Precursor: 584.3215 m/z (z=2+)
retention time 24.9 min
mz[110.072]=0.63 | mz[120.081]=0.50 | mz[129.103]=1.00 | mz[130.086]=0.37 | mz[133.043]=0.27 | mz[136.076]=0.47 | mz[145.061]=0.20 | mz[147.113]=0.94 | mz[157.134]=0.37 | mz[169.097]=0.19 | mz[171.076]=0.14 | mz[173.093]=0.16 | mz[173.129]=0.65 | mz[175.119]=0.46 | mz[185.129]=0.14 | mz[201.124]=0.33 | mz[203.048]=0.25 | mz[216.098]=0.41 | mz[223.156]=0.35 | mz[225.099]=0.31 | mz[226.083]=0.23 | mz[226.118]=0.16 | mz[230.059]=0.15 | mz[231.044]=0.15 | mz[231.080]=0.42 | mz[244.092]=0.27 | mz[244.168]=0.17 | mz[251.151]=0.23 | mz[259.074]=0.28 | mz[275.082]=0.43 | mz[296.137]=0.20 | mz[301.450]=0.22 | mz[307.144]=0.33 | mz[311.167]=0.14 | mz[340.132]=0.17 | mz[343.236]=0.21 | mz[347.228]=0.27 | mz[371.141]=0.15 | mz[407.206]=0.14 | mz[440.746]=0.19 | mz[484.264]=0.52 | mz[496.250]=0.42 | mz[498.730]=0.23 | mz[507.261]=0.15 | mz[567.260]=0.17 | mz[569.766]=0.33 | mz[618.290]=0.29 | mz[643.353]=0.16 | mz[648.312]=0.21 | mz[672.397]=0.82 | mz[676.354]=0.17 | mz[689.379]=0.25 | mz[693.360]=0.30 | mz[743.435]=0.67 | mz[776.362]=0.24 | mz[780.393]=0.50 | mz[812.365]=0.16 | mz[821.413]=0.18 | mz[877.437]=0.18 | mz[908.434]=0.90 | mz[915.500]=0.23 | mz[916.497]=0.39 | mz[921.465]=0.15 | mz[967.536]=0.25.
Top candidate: SLSHAPLDSLK
Reliability: firm, 99%
Mods: none | Calculated mass: 1166.6295 Da | Precursor mass error: -0.9 ppm | Intensity explained: 41% | Bonds covered: 7 of 10 | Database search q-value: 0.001 | Protein's organism: Danio rerio | Measured neutral mass: 1166.628 Da | Stretches of unproven order: S1-L2, P6-D8
Ions assigned: 110.07 [H immonium]; 129.10 [y_1-H2O]; 130.09 [y_1-NH3]; 147.11 [y_1]; 173.13 [a_2]; 201.12 [b_2]; 296.14 [internal SHA]; 347.23 [y_3]; 407.21 [b_4-H2O]; 440.75 [y_8++]; 484.26 [y_9++]; 496.25 [b_5]; 672.40 [y_6]; 743.44 [y_7]; 821.41 [b_8]; 908.43 [b_9]; 967.54 [y_9]

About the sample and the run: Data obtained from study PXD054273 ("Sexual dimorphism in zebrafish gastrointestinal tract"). The sample was taken from Danio rerio. Peptides were produced with trypsin as the protease. Data were collected with HCD fragmentation on Q Exactive HF.